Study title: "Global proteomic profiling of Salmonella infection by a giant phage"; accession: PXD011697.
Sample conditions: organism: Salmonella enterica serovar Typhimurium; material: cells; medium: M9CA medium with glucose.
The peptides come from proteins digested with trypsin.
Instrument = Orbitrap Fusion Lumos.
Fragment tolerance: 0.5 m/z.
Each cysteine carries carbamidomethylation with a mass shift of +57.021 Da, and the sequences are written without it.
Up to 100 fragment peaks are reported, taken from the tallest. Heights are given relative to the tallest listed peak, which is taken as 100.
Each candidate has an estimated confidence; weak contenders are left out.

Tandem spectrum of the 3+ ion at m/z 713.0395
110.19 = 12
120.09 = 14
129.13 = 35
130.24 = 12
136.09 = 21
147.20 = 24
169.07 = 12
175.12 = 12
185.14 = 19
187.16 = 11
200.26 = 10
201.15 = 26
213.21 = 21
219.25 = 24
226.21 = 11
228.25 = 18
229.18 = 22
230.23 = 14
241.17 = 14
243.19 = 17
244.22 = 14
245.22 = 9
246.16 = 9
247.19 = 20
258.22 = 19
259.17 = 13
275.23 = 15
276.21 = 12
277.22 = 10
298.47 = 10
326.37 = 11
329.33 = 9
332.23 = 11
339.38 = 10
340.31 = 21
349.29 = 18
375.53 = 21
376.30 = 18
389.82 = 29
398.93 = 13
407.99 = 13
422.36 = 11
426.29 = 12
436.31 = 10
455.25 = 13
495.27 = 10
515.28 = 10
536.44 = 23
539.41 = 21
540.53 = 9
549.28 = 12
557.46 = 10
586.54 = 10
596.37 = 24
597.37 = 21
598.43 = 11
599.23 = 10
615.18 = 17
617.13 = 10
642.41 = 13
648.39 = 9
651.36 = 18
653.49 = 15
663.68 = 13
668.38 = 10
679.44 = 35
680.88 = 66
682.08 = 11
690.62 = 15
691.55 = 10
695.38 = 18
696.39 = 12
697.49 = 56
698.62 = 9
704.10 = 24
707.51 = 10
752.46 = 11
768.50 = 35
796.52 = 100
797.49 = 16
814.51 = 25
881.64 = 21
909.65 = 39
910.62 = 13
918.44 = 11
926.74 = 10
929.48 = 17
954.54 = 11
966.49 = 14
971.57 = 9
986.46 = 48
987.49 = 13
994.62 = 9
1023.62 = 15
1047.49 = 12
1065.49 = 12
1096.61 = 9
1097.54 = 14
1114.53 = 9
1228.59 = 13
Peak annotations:
- 147.20: y1 +K
- 275.23: y2 +K
- 422.36: y3 +F
- 536.44: y4 +N
- 651.36: y5 +D
- 814.51: y6 +Y
- 407.99: y6(2+)
- 929.48: y7 +D
- 986.46: y8 +G
- 1114.53: y9 +Q
- 1228.59: y10 +N
- 258.22: b2 +TR
- 426.29: b4 +PA
- 539.41: b5 +I
- 697.49: b7 +GT
- 349.29: b7(2+)
- 796.52: b8 +V
- 909.65: b9 +L
- 1023.62: b10 +N
- 129.13: y1-18
- 241.17: b2-17
- 679.44: b7-18 or y18(3+)
- 120.09: immonium F
- 136.09: immonium Y
- 540.53: b5 iso1
- 698.62: b7 iso1
- 910.62: b9 iso1
- 987.49: y8 iso1
Ranked matches:
1) TRPAIGTVLNQGDYDNFKK (confidence 99%)
PTMs: none
Calculated mass: 2136.0964 Da
Precursor error: +0.1 ppm
Intensity explained: 38%
Measured neutral mass: 2136.097 Da
Residues the ladder does not order: T1-R2, P3-A4, G6-T7